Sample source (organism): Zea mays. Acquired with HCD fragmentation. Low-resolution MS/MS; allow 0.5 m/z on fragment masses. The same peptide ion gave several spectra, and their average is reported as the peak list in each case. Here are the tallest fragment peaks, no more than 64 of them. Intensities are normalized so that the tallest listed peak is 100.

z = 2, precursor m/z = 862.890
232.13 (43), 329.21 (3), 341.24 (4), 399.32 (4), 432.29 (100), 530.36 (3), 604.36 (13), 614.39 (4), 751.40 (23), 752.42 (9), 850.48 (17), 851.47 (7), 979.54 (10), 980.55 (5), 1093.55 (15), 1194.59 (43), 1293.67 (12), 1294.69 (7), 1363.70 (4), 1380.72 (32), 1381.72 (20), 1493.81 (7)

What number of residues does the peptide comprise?
15 residues long.

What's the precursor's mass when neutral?
Applying (m/z − 1.00728) × 2 yields 1723.765 Da.

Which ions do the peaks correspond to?
604.36 -> y5 | 751.40 -> y6 | 850.48 -> y7 | 979.54 -> y8 | 1093.55 -> y9 | 1194.59 -> y10 | 1380.72 -> y12 | 1493.81 -> y13 | 232.13 -> b2 | 530.36 -> y4-NH3 | 1363.70 -> y12-NH3 | 614.39 -> b6-H2O | 432.29 -> y3 or b4 | 1293.67 -> y11 or b12 | 752.42 -> y6 iso1 | 851.47 -> y7 iso1 | 980.55 -> y8 iso1 | 1381.72 -> y12 iso1

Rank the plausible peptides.
  C(+57.02)AISVTNEVFGDPC(+57.02)R: 0.99

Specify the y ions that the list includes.
y5, y6, y7, y8, y9, y10, y12 and y13.

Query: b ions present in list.
b2.